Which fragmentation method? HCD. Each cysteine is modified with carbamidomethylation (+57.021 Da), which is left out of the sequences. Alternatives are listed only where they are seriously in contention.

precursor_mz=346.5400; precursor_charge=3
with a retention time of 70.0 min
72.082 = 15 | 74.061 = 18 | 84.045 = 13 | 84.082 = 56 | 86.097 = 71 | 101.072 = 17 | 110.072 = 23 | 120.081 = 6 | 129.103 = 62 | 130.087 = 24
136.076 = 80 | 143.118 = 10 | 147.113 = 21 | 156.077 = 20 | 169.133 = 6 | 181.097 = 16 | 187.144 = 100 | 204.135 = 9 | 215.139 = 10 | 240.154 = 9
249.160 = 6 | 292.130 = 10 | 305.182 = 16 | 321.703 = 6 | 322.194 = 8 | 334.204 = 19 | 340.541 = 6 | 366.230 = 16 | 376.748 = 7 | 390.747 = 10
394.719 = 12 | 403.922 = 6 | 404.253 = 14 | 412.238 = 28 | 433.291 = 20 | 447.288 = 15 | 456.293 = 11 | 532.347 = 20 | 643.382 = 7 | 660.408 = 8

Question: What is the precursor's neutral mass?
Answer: Mass (neutral) 1036.598 Da, computed as (m/z − 1.00728) × 3.

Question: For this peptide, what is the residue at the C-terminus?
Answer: Lysine (K)

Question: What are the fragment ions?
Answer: y_1 (147.11), y_1^2+ (74.06), y_2 (204.14), y_3 (305.18), y_4 (404.25), y_5 (532.35), y_6 (660.41), y_7^2+ (412.24), b_2 (215.14), y_1-H2O (129.10), y_1-NH3 (130.09), y_6-NH3 (643.38), y_6-H2O^2+ (321.70), y_6-NH3^2+ (322.19), a_2 (187.14), YQ internal (292.13), imm(V) (72.08), imm(Q-NH3) (84.05), imm(K-NH3) (84.08), imm(L/I) (86.10), imm(Q) (101.07), imm(Y) (136.08)

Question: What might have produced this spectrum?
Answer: TIYQKVTGK
Certainty: secure
Competing matches: none found

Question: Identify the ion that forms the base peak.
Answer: What appears at m/z 187.144 is a_2, namely the first 2 residues (TI), charge 1+, minus CO.